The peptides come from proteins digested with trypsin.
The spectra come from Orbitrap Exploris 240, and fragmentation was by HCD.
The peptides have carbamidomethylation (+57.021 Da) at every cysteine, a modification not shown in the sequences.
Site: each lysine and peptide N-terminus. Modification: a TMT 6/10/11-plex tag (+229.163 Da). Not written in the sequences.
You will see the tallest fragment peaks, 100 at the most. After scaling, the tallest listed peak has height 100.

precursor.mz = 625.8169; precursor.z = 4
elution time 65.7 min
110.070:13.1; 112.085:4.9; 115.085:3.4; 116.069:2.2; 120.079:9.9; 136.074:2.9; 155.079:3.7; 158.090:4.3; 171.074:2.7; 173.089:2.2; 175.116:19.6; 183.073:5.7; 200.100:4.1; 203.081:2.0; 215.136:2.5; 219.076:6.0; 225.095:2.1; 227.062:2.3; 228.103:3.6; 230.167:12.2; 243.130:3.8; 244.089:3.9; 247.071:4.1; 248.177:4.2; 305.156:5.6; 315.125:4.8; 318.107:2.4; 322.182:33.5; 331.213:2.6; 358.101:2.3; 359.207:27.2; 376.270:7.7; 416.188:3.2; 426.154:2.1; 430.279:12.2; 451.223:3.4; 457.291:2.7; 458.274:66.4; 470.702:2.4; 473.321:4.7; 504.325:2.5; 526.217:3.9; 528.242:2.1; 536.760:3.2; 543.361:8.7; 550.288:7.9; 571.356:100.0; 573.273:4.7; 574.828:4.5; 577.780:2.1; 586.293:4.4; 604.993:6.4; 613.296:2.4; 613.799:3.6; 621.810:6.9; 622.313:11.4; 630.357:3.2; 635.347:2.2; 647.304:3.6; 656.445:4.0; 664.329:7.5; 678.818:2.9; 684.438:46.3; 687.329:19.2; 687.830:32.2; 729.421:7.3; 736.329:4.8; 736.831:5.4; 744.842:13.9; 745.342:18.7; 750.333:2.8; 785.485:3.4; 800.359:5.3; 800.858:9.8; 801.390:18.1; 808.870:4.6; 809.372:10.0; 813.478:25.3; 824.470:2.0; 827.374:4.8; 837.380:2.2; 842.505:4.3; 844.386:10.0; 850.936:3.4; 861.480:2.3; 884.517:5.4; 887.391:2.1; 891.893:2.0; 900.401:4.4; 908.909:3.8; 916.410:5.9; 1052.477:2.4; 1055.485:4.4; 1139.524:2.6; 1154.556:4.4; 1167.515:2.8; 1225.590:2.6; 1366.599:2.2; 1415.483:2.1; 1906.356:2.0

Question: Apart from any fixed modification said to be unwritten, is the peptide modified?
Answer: No reportable modification.

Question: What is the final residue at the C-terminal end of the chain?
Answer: R, that is, arginine.

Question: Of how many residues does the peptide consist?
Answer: 19 amino acid residues.

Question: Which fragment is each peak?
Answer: y1 (175.12) | y2 (322.18) | y3 (451.22) | y4 (550.29) | y5 (664.33) | y6 (801.39) | y7 (916.41) | y8++ (536.76) | y9++ (586.29) | y10++ (621.81) | y11++ (687.33) | y12++ (744.84) | y13++ (808.87) | y14++ (844.39) | y15++ (908.91) | b1 (359.21) | b2 (458.27) | b3 (571.36) | b4 (684.44) | b5 (813.48) | b6 (884.52) | y1-NH3 (158.09) | y2-NH3 (305.16) | y5-NH3 (647.30) | y8-NH3 (1055.49) | y8-NH3++ (528.24) | y9-NH3 (1154.56) | y9-NH3++ (577.78) | y10-NH3 (1225.59) | y10-NH3++ (613.30) | y11-NH3++ (678.82) | y12-NH3++ (736.33) | y13-NH3++ (800.36) | y15-NH3++ (900.40) | a1 (331.21) | a2 (430.28) | a3 (543.36) | a4 (656.45) | a5 (785.49) | internal AQ (200.10) | internal MA (203.08) | internal LE-CO (215.14) | internal DM-CO (219.08) | internal LE (243.13) | internal QD (244.09) | internal DM (247.07) | internal AQD (315.13) | internal DMA (318.11) | immonium H (110.07) | immonium R-NH3 (112.09) | immonium F (120.08) | intact tag (230.17) | y12-NH3++ 13C (736.83) | y12++ 13C (745.34) | y13-NH3++ 13C (800.86)

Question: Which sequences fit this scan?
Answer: EVLLEAQDMAVRDHNVEFR (confident, 99%)

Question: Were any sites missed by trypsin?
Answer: Uncut after R12; total 1.

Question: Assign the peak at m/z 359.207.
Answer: m/z 359.207 is b1: the first residue (E), charge 1+.

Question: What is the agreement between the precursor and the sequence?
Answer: theoretical_mz=625.8259; error=-14.3 ppm.